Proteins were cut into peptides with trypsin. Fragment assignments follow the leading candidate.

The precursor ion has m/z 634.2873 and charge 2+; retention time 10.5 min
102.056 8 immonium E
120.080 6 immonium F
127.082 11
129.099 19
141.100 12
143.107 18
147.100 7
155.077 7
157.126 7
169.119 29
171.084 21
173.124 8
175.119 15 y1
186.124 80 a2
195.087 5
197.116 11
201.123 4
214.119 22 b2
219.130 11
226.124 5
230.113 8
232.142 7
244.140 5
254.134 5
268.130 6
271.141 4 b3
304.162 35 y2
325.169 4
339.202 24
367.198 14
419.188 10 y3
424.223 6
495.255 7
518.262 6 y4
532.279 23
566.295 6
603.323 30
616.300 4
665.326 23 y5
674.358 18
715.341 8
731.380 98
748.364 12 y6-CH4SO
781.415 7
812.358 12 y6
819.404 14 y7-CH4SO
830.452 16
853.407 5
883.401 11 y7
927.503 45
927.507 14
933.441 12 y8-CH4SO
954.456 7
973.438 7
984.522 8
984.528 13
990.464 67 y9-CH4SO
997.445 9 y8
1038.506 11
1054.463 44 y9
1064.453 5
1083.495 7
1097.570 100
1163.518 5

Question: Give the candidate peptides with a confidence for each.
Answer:
* NVGNAM(+15.99)FVDER	0.99

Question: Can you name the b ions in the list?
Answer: b2 and b3.

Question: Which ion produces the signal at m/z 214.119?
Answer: At m/z 214.119 the ion is b2, which denotes the first 2 residues (NV), charge 1+.

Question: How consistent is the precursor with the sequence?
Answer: With a calculated m/z of 634.2904, the error comes to -4.9 ppm.

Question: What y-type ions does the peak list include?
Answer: y1, y2, y3, y4, y5, y6, y7, y8 and y9.